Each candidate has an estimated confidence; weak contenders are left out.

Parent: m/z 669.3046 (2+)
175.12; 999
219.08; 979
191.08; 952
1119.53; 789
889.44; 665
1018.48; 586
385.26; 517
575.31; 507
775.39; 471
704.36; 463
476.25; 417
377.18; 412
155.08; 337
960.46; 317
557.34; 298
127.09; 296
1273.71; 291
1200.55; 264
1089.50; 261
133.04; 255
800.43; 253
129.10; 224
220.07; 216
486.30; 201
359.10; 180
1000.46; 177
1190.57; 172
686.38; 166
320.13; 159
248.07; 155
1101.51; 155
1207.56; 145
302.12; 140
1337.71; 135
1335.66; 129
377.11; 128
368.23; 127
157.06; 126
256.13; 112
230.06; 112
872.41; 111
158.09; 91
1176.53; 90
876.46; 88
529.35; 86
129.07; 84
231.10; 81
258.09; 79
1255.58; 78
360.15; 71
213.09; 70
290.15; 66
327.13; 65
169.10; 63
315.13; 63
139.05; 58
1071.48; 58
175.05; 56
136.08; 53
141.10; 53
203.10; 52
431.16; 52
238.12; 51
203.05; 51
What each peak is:
  155.08 b2-CH4SO
  158.09 y1-NH3
  175.12 y1
  191.08 a2
  203.10 internal TE-CO
  213.09 internal TE-H2O
  219.08 b2
  231.10 internal TE
  256.13 b3-CH4SO
  290.15 y2
  302.12 b3-H2O
  315.13 internal ENA
  320.13 b3
  360.15 y3-NH3
  377.18 y3
  431.16 b4-H2O
  476.25 y4
  575.31 y5
  704.36 y6
  775.39 y7
  872.41 y8-NH3
  889.44 y8
  1000.46 y9-H2O
  1018.48 y9
  1101.51 y10-H2O
  1119.53 y10
  1190.57 y11
Top hit: M[Oxidation]ATENAEVVSDR
Reliability: 99%
Molecular formula: C52H88N16O23S
Precursor mass error: +1.3 ppm
Precursor neutral mass: 1336.595 Da

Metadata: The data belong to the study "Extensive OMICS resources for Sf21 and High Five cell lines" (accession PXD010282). The study covers Spodoptera frugiperda and Trichoplusia ni. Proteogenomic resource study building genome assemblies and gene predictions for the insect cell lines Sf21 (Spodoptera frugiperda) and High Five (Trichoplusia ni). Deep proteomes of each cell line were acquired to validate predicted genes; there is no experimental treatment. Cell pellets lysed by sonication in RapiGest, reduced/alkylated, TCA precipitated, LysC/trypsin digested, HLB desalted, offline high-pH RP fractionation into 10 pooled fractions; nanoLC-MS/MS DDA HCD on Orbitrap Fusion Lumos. Conditions of this sample: strain: Sf21; material: cells; extract: tryptic peptides, high pH reversed-phase prefractionated; method: MaxQuant Andromeda peak list, HCD FTMS. The protease here was trypsin. Note that fragments of known charge are reported as if singly charged.